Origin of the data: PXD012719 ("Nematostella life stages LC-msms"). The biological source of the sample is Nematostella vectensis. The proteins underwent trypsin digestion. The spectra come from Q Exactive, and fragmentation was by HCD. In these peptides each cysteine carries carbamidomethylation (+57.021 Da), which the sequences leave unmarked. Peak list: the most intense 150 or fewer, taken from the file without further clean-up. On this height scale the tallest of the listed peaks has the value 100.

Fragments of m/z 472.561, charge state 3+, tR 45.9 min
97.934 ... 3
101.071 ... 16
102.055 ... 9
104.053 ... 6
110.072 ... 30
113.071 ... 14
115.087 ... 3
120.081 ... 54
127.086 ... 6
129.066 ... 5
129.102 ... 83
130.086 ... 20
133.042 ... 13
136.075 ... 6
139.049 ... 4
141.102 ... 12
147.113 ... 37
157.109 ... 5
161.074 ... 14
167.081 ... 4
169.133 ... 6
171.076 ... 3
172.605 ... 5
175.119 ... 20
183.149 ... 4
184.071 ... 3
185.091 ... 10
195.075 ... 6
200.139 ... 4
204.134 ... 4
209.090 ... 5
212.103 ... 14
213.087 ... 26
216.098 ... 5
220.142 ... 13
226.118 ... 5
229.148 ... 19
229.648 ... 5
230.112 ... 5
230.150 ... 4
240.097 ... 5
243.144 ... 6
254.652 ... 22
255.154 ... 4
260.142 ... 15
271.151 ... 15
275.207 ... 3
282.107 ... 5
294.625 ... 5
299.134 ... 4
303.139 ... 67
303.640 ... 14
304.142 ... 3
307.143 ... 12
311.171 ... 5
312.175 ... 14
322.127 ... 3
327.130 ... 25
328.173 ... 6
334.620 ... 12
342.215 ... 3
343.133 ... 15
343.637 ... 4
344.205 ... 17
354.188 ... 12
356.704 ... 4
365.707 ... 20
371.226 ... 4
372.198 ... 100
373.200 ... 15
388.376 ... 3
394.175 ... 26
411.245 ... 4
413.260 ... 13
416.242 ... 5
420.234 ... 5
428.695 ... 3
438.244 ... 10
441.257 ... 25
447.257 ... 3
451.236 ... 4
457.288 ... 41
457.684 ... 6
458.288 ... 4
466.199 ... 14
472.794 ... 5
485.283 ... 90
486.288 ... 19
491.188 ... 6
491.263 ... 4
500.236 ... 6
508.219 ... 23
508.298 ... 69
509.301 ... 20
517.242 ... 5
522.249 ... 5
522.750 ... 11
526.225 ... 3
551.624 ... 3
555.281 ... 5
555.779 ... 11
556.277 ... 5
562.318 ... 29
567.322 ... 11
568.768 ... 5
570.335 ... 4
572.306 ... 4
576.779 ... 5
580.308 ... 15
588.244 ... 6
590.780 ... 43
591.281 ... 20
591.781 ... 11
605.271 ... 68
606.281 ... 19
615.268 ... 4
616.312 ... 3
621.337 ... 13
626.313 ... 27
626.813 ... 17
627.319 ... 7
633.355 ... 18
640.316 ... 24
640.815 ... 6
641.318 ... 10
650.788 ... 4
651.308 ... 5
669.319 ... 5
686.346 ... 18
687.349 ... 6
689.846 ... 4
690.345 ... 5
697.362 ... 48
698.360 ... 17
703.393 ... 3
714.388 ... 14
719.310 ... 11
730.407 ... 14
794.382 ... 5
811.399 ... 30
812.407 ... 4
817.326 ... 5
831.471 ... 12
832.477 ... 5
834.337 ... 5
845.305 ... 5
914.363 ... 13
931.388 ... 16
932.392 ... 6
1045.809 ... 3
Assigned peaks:
372.198: b3
485.283: b4
129.102: y1-H2O
605.271: y5
303.139: y5++
697.362: b6
457.288: a4
147.113: y1
811.399: b7
394.175: y3
327.130: int PDN
508.219: y4
130.086: y1-NH3
486.288: b4 iso1
698.360: b6 iso1
344.205: a3
931.388: y8
271.151: b2
373.200: b3 iso1
303.640: y5++ iso1
466.199: y8++
133.042: imm(C(cam))
914.363: y8-NH3
307.143: y2
354.188: b3-H2O
719.310: y6
932.392: y8 iso1
457.684: y8-NH3++
491.188: y4-NH3
243.144: b4++
588.244: y5-NH3
834.337: y7
794.382: b7-NH3
294.625: y5-NH3++
458.288: a4 iso1
299.134: int PNS
812.407: b7 iso1
304.142: y5++ iso2
Best match: RNTIPDNPNSCK
ID confidence: firm, 99%
Modified residues: only the fixed ones; Formula: C56H94N20O21S; Calculated mass: 1414.6623 Da; Source protein: Protein DD3-3 (NEMVEDRAFT_v1g100529, A7S197); Residues: 99-110; Protein's organism: Nematostella vectensis; Measured neutral mass: 1414.661 Da; Residues whose order the peaks leave open: R1-N2